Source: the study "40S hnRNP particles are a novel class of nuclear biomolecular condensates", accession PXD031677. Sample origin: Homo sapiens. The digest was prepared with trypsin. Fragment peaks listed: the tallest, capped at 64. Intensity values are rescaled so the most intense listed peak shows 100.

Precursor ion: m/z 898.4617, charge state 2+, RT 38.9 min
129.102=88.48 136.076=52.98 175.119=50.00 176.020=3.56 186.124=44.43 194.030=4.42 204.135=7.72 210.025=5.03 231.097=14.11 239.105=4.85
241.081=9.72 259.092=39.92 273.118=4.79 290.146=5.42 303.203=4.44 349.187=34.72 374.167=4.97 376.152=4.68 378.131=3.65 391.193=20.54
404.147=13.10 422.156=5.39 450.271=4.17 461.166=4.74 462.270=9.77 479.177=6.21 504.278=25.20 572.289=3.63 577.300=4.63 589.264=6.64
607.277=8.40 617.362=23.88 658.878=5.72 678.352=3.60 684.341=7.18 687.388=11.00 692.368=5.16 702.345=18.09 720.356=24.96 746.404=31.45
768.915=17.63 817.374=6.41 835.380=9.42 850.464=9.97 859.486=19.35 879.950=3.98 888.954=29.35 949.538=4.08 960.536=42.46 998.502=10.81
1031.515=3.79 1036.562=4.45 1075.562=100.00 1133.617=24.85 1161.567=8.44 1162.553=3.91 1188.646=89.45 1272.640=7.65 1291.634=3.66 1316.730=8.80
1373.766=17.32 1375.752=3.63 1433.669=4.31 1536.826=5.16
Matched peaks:
mz,ion
129.10,y1-H2O
136.08,imm(Y)
186.12,y2-H2O
1133.62,y11
850.46,y8
204.14,y2
1036.56,y10
303.20,y3
450.27,y4
949.54,y9
ID: VYSGQQPSVGTEIFVGK [70%]